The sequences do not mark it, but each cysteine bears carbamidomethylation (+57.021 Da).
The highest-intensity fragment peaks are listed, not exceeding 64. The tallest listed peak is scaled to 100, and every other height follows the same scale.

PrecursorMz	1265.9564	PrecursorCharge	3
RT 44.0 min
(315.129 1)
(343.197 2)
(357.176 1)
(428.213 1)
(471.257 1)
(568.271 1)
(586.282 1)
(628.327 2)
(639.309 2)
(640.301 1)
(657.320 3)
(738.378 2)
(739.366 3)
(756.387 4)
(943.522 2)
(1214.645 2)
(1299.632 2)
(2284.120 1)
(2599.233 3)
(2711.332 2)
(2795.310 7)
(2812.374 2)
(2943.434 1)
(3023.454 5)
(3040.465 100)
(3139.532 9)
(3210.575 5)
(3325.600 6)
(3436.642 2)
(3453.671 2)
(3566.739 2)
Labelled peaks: 943.522 y8+, 1214.645 y10+ +RD, 2284.120 y19+, 1299.632 y22++ +GQE, 2711.332 y23+ +L, 2812.374 y24+ +T, 2943.434 y25+ +M, 3040.465 y26+ +P, 3139.532 y27+ +V, 3210.575 y28+ +A, 3325.600 y29+ +D, 3453.671 y30+ +Q, 3566.739 y31+ +L, 343.197 b3+ +TQL, 471.257 b4+ +Q, 586.282 b5+ +D, 657.320 b6+ +A, 756.387 b7+ +V, 3023.454 y26-NH3+, 3436.642 y30-NH3+, 568.271 b5-H2O+, 639.309 b6-H2O+, 738.378 b7-H2O+, 739.366 b7-NH3+, 315.129 internal-QDA, 357.176 internal-LQD, 428.213 internal-LQDA
Shortlist: {"TQLQDAVPMTLGQEFETYALMVDRDIEQVLDAR": "fairly confident, 90%"}
Mods: none; Precursor error: -0.6 ppm; Bonds covered: 13 of 32; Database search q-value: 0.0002; Organism: Helicobacter pylori; Observed mass: 3794.847 Da; Order not shown by the fragments: T1-Q2, G12-E14, F15-D23, R24-D25, I26-R33

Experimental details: Experimental condition: organism: Helicobacter pylori. The protease here was trypsin.